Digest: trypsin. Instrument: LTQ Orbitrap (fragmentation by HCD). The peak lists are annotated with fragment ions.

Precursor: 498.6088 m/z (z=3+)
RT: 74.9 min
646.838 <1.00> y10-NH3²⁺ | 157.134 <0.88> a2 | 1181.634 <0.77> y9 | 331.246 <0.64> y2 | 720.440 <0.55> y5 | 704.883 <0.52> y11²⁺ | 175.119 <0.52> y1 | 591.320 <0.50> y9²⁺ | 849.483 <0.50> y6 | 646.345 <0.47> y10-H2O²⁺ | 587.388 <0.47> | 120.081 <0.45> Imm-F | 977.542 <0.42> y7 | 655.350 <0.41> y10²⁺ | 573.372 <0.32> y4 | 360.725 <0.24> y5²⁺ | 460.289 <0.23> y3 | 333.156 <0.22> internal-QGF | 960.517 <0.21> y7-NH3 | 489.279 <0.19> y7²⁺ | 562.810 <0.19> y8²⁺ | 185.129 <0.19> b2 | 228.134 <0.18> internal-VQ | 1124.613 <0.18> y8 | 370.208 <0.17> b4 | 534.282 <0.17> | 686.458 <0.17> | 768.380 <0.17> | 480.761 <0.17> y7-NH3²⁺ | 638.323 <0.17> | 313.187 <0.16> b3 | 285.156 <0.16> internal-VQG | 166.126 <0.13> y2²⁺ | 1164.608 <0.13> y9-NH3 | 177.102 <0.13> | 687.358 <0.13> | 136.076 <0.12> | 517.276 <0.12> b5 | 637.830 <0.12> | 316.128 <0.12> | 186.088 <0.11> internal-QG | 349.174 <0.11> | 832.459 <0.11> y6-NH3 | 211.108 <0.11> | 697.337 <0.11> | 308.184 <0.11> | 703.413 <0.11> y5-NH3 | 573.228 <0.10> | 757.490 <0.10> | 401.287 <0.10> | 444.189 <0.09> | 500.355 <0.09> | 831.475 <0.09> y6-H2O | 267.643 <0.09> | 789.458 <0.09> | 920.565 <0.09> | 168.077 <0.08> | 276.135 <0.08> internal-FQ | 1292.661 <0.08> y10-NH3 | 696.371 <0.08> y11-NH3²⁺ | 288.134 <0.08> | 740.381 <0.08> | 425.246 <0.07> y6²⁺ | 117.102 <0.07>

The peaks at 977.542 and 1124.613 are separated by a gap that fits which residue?
The spacing comes out at 147.071. That corresponds to phenylalanine (F), residue mass 147.068.

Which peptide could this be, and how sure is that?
{"(+28.03)-GVQGFQEFLEK(+28.03)R": "90%"}

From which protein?
Constitutive coactivator of PPAR-gamma-like protein 2 (Fam120c, Q8C3F2), residues 2 to 13.

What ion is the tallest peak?
It is y10-NH3²⁺ at m/z 646.838: the last 10 residues (QGFQEFLEKR), charge 2+ after loss of ammonia.

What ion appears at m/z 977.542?
Ion y7 is the peak at m/z 977.542: the last 7 residues (QEFLEKR), charge 1+.

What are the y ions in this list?
y1, y2, y3, y4, y5, y6, y7, y8, y9, y10 and y11.